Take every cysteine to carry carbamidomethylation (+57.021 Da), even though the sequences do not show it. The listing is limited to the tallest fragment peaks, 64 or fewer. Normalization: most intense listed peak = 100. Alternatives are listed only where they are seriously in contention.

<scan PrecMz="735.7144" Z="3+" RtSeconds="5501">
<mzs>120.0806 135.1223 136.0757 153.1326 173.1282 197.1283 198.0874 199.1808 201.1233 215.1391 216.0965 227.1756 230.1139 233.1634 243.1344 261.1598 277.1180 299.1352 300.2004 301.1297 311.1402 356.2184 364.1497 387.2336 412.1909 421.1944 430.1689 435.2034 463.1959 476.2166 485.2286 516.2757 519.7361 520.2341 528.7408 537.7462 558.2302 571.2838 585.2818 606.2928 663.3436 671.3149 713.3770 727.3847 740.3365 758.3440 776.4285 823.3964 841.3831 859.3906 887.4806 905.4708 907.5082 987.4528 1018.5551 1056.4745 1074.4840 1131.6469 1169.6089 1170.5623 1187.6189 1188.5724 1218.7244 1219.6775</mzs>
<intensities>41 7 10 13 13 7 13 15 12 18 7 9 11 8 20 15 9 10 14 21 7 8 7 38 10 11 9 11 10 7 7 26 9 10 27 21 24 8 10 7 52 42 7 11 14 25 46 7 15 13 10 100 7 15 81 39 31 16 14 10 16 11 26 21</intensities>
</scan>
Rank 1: YHEQLSTQSLIELFESFK(+6.02) - strong
Modifications: a heavy SILAC label on K18
Formula: C95[13C]6H151N23O32
Monoisotopic mass: 2204.1097 Da
Precursor mass error: +5.3 ppm
Explained intensity: 80%
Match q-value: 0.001
Annotation:
120.0806,Imm-F
135.1223,y1-H2O+
136.0757,Imm-Y
153.1326,y1+
173.1282,internal LS-CO
198.0874,internal QS-H2O
199.1808,internal LI-CO
201.1233,internal LS
215.1391,internal IE-CO
216.0965,internal QS
227.1756,internal LI
230.1139,internal TQ
233.1634,internal LF-CO
243.1344,internal IE
261.1598,internal LF
277.1180,internal FE
300.2004,y2+
301.1297,b2+
356.2184,internal LIE
364.1497,internal FES
387.2336,y3+
421.1944,b7-H2O++
430.1689,b3+
485.2286,b8-H2O++
516.2757,y4+
528.7408,b9-H2O++
537.7462,b9++
558.2302,b4+
585.2818,b10-H2O++
663.3436,y5+
671.3149,b5+
740.3365,b6-H2O+
758.3440,b6+
776.4285,y6+
841.3831,b7-H2O+
859.3906,b7+
905.4708,y7+
987.4528,b8+
1018.5551,y8+
1056.4745,b9-H2O+
1074.4840,b9+
1131.6469,y9+

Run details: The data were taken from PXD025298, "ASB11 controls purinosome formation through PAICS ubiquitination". This one is from Homo sapiens. The study asks how the E3 ligase adaptor ASB11 controls purinosome formation through ubiquitination of the purine synthesis enzyme PAICS. Cells overexpressing ASB11 (heavy SILAC) or an empty vector (light SILAC) were treated with MG132 and mixed, and ubiquitinated peptides were enriched to map ASB11 substrates. Sample details: material: kidney cells; treatment: proteasome inhibitor MG132; dose: 1 mM; time: 16 hours; medium: SILAC DMEM with 10% dialyzed fetal bovine serum; extract: K-ε-GG ubiquitin remnant peptide enrichment; method: SILAC (heavy Arg10/Lys6 vs light), Orbitrap Elite; silac mix: ASB11 overexpression (heavy) vs empty vector (light). The proteins had been digested by trypsin. How were the ions fragmented? By HCD.